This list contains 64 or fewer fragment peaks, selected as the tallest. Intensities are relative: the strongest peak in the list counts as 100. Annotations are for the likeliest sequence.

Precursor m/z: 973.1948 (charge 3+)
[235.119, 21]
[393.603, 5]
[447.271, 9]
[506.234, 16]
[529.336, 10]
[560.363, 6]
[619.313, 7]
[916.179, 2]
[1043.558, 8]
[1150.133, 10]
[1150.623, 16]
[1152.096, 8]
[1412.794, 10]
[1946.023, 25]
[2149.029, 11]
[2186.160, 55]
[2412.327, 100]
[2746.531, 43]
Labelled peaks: 529.34 is y5; 1412.79 is y13; 2186.16 is y21; 1150.13 is y22^2 +L; 2412.33 is y23 +L; 506.23 is b5; 619.31 is b6 +L; 235.12 is int. PH; 447.27 is int. PHVL
Matches:
1. GDPHVLLTTSAGNIELELNSQKAPVSVK (0.60)
Observed mass: 2916.563 Da

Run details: Organism of origin: Salmonella enterica subsp. enterica serovar Typhimurium str. 14028S. Conditions of this sample: strain: 14028s (NCTC 12023); genotype: wild type; material: whole cell lysate; treatment: growth temperature 20 °C; medium: LB medium. Proteolytic enzyme: trypsin. The instrument was Q Exactive.